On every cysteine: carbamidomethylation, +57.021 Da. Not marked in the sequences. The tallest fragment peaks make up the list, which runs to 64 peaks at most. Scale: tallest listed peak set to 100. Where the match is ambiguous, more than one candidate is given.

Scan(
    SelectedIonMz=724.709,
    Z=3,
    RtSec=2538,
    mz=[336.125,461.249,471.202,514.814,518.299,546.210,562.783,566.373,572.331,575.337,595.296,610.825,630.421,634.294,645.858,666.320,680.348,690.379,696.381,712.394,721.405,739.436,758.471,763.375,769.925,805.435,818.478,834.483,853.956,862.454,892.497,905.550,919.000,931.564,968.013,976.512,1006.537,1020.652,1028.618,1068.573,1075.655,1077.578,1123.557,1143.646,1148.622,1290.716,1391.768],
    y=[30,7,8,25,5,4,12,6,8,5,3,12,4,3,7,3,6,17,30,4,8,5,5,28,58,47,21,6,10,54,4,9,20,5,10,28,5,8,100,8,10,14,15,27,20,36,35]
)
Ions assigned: 690.379 -> y6, 818.478 -> y7 +K, 931.564 -> y8 +I, 1028.618 -> y9 +P, 514.814 -> y9 2+, 1143.646 -> y10 +D, 572.331 -> y10 2+, 1290.716 -> y11 +F, 645.858 -> y11 2+, 1391.768 -> y12 +T, 696.381 -> y12 2+, 769.925 -> y13 2+ +F, 805.435 -> y14 2+ +A, 862.454 -> y15 2+ +N, 919.000 -> y16 2+ +L, 976.512 -> y17 2+ +D, 336.125 -> b3 +GYD, 634.294 -> b6 +LNA, 853.956 -> y15-NH3 2+, 968.013 -> y17-NH3 2+, 546.210 -> b5-NH3
Call: GYDLNAFTFDPIKESIVSR (99%)
Mods: none
Elemental formula: C99H150N24O31
Theoretical neutral mass: 2171.0899 Da
Explained intensity: 72%
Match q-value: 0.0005
Species: Arabidopsis thaliana
Specificity: one end was not made by the enzyme
Stretches of unproven order: G1-Y2, E14-R19

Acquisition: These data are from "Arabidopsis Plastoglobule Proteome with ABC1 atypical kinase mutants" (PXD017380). The sample was prepared from Arabidopsis thaliana. Conditions of this sample: strain: Col-0; time: 2.5 weeks growth; medium: soil, 16 hour photoperiod. Cleavage enzyme: trypsin. The mass spectrometer was Q Exactive.